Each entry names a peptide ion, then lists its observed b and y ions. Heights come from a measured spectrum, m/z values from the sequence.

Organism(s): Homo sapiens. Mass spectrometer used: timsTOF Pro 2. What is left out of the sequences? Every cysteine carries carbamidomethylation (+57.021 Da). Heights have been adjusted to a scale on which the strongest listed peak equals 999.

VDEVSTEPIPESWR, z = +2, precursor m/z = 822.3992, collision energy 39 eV
344.145	631	b3
361.198	371	y2
443.214	591	b4
448.230	354	y3
530.246	415	b5
577.273	71	y4
631.293	422	b6
674.326	648	y5
760.336	537	b7
787.410	449	y6
857.389	297	b8
884.462	999	y7
970.473	297	b9
1013.505	402	y8
1114.553	368	y9
1196.568	307	b11
1201.585	361	y10

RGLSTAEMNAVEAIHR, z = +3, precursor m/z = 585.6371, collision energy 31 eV
313.174	697	y5(2+)
362.709	561	y6(2+)
423.711	820	b8(2+)
455.249	55	y8(2+)
480.732	660	b9(2+)
496.299	808	y4
516.251	863	b10(2+)
520.769	999	y9(2+)
586.331	808	b6
625.342	759	y5
630.306	358	b12(2+)
715.373	691	b7
724.410	617	y6
795.447	561	y7
846.414	728	b8
909.490	339	y8
960.457	574	b9
1031.494	413	b10
1130.562	117	b11

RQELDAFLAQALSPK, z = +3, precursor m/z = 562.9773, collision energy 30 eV
244.166	304	y2
331.198	271	y3
414.253	486	y8(2+)
430.717	417	b7(2+)
444.282	443	y4
487.259	447	b8(2+)
515.319	486	y5
522.777	413	b9(2+)
527.294	341	b4
622.325	612	b11(2+)
642.321	377	b5
643.377	337	y6
713.358	602	b6
714.414	999	y7
827.499	251	y8
860.426	261	b7
973.510	304	b8
974.567	337	y9
1044.547	215	b9
1160.631	175	y11
1243.643	238	b11

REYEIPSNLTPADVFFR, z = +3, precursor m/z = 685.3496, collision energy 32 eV
426.224	740	y7(2+)
476.748	719	y8(2+)
495.238	310	b8(2+)
551.780	751	b9(2+)
578.257	523	b4
602.304	792	b10(2+)
683.351	802	y5
691.341	554	b5
754.388	999	y6
851.441	481	y7
952.489	730	y8
989.469	399	b8
1065.573	445	y9
1102.553	414	b9
1203.600	699	b10
1363.700	590	y12
1486.717	404	b13

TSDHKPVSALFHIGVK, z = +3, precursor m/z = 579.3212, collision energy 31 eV
303.203	999	y3
383.198	546	b7(2+)
416.287	407	y4
486.287	473	y9(2+)
553.346	613	y5
569.268	317	b5
700.414	477	y6
774.438	460	y14(2+)
884.535	421	y8
971.567	428	y9
1036.542	285	b10